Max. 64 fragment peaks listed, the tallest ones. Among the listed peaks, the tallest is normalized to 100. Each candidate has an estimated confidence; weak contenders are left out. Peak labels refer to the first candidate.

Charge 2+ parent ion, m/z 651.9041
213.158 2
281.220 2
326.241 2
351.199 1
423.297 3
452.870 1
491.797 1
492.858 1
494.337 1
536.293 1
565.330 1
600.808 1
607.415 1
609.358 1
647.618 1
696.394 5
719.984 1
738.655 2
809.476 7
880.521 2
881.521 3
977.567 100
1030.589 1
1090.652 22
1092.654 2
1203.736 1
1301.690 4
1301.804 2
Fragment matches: y4 at 609.358, y5 +S at 696.394, y6 +I at 809.476, y7 +A at 880.521, y8 +P at 977.567, y9 +L at 1090.652, y10 +L at 1203.736, b2 +VL at 213.158, b3 +L at 326.241, b4 +P at 423.297, b5 +A at 494.337, b6 +I at 607.415
Peptide call: VLLPAISK(hib)TFK (confidence 0.85)
Modified residues: hydroxyisobutyrylation on K8 | Elemental formula: C63H107N13O16 | Precursor error: -1.7 ppm | Explained intensity: 85% | Bond coverage: 7 of 10 | Protein: HEAT repeat-containing protein 1 (Heatr1, G3X9B1) | Protein positions: 1820-1830 | Taxon: Mus musculus | Precursor neutral mass: 1301.794 Da

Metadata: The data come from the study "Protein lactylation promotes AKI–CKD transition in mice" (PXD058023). Organism of origin: Mus musculus. Experimental condition: material: kidney. Protein digestion was performed with trypsin. The instrument was timsTOF Pro. Fragment peaks have been charge-reduced to 1+ wherever their charge could be determined.